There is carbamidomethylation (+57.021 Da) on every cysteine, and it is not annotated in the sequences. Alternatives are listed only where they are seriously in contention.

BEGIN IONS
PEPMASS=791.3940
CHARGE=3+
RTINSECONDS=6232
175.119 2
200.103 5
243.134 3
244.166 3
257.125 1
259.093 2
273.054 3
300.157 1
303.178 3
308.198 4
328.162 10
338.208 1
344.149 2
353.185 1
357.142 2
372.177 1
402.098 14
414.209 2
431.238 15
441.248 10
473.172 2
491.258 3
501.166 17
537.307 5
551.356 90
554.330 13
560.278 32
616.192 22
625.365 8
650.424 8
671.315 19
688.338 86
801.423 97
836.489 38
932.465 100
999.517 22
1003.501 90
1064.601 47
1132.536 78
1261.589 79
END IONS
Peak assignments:
175.119: y1+ +R
303.178: y2+ +Q
431.238: y3+ +Q
560.278: y4+ +E
688.338: y5+ +Q
801.423: y6+ +L
932.465: y7+ +M
1003.501: y8+ +A
1132.536: y9+ +E
1261.589: y10+ +E
200.103: b2+ +AQ
328.162: b3+ +Q
441.248: b4+ +L
554.330: b5+ +L
625.365: b6+ +A
414.209: y3-NH3+
671.315: y5-NH3+
537.307: b5-NH3+
243.134: internal-LE
257.125: internal-QQ
259.093: internal-EE
372.177: internal-LEE
Assignment: AQQLLANSTALEEAMLQEQQR
Estimated probability: 0.90
Also possible: none
Elemental formula: C98H166N30O36S | Mass error: -8.4 ppm | Bond coverage: 15 of 20 | Organism: Homo sapiens | Neutral mass: 2371.160 Da

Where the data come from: This one is from Homo sapiens. Sample details: clinical group: ovarian cancer metastasis; extract: ECM enrichment, urea solubilization, trypsin digest. Enzyme: trypsin. The spectra were recorded on Q Exactive.